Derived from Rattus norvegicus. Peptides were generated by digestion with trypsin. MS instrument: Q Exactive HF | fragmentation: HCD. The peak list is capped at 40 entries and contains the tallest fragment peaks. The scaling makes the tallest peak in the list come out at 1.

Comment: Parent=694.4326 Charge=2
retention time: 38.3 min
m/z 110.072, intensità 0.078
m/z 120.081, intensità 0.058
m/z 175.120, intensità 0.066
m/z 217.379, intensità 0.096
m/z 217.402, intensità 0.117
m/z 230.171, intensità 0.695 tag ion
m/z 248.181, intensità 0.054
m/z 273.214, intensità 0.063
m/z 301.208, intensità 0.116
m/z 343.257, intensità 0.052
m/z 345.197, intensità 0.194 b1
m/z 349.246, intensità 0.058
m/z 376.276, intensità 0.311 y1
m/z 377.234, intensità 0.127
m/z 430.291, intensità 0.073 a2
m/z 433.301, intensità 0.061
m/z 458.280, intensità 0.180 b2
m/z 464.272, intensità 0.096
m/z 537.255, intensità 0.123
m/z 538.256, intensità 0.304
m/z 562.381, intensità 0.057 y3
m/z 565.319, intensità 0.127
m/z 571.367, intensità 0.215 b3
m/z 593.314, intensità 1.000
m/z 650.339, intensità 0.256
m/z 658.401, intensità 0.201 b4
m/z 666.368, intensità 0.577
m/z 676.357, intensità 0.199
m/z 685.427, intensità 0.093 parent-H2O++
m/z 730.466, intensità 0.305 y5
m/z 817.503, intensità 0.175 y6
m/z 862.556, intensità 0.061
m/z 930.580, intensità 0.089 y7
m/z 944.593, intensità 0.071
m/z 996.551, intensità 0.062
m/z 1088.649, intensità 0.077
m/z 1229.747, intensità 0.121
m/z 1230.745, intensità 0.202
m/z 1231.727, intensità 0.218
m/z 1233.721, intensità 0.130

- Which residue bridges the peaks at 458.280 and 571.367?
  Gap: 113.087 | Match: leucine or isoleucine (L/I) | Residue mass: 113.084

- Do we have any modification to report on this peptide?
  Yes, it carries a TMT 6/10/11-plex tag on the N-terminus and a TMT 6/10/11-plex tag on K9.

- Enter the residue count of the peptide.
  It contains 9 residues.

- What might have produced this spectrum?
  1) (tmt)-DILSPASVK(tmt) - very strong

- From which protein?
  Poly [ADP-ribose] polymerase (Parp14, F1LZ05), residues 971 to 979 (other genes whose proteins hold it: 1).

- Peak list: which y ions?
  y1, y3, y5, y6 and y7.

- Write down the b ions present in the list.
  b1, b2, b3 and b4.